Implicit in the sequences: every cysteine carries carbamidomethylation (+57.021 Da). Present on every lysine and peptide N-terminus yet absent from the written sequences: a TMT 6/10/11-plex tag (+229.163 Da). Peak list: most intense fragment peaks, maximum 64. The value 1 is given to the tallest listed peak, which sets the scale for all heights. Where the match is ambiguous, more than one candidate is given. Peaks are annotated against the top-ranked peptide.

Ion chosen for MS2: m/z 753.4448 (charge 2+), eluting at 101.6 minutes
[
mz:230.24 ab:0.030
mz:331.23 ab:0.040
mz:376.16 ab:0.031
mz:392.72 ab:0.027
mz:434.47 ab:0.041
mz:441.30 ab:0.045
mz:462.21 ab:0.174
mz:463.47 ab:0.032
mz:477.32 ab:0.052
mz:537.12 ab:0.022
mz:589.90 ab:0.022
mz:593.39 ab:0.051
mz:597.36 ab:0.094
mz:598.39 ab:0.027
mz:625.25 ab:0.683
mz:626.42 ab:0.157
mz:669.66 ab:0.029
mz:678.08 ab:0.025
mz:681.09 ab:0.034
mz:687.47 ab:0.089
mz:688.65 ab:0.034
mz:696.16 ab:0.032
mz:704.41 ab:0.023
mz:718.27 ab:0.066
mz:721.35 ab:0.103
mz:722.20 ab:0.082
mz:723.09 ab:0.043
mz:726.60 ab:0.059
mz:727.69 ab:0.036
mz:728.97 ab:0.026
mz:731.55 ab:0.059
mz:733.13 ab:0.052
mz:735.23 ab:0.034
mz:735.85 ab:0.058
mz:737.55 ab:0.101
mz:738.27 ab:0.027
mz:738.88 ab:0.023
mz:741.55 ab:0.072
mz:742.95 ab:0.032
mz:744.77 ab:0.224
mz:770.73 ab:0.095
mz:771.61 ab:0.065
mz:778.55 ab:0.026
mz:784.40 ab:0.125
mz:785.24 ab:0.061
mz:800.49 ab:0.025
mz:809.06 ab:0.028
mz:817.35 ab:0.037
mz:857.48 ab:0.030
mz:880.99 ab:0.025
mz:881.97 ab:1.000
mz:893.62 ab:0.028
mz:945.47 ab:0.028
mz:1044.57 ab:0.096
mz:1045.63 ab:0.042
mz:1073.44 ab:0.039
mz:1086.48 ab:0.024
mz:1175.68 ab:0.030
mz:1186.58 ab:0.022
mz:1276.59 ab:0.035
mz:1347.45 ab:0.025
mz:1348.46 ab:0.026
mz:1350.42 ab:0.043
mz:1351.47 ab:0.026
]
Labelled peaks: 376.16 = y1; 477.32 = y2; 687.47 = y4; 784.40 = y5; 392.72 = y5(2+); 441.30 = y6(2+); 1044.57 = y7; 1175.68 = y8; 331.23 = b1; 462.21 = b2; 625.25 = b3; 704.41 = b4-H2O; 597.36 = a3; 626.42 = b3 13C; 688.65 = y4 13C; 785.24 = y5 13C; 1045.63 = y7 13C
Shortlist:
#1 TMYPPPITK (99%)
Mass error: +1.4 ppm | Cleavages seen: 7 of 8 | Protein's organism: Mus musculus

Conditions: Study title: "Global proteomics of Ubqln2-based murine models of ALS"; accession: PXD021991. Species in the dataset: Homo sapiens and Mus musculus. The study asks how loss or mutation of the proteasome shuttle UBQLN2, linked to familial ALS/FTD, changes the proteome of mouse neural tissue. This dataset is one TMT10-plex of hippocampus from Ubqln2 knockout and wild-type littermate male mice. It was split into 12 high-pH reversed-phase fractions, each analysed by SPS-MS3. Sample details: material: hippocampus; tmt channels: Ubqln2 knockout and wild type littermates mixed; method: TMT10-plex SPS-MS3, Orbitrap Fusion; fraction: 3. The digest was prepared with trypsin. The method of fragmentation was CID. Fragment masses are of low resolution, good to about 0.5 m/z.